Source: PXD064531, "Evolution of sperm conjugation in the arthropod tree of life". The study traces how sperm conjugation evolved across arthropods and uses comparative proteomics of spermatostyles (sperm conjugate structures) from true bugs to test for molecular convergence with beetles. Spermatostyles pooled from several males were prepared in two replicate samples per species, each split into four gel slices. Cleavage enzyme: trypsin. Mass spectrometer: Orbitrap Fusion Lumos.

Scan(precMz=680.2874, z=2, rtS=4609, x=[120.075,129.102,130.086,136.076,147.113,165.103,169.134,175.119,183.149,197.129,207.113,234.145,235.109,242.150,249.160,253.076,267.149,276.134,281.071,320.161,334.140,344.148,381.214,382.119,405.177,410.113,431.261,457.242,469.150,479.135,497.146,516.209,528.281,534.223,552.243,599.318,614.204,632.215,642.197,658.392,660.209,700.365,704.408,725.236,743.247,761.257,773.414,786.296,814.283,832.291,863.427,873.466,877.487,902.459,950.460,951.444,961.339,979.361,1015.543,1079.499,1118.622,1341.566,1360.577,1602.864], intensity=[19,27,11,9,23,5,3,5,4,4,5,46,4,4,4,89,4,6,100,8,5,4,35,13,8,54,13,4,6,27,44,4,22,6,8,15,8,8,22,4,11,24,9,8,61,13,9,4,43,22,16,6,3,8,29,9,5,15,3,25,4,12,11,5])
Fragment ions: y1 (147.11) | y2 (234.15) | y3 (381.21) | y4 (528.28) | y5 (599.32) | y6 (700.37) | y7 (863.43) | y8 (950.46) | y9 (1079.50) | b2 (281.07) | b3 (410.11) | b4 (497.15) | b5 (660.21) | b6 (761.26) | b7 (832.29) | b8 (979.36) | y1-H2O (129.10) | y1-NH3 (130.09) | b4-H2O (479.14) | b5-H2O (642.20) | b6-H2O (743.25) | b7-H2O (814.28) | a2 (253.08) | a3 (382.12) | a4 (469.15) | a5 (632.22) | internal-FS-CO (207.11) | internal-FS (235.11) | internal-TAF (320.16) | Y immonium (136.08)
Potential peptides:
- C(+39.99)HESYTAFFSK [75%]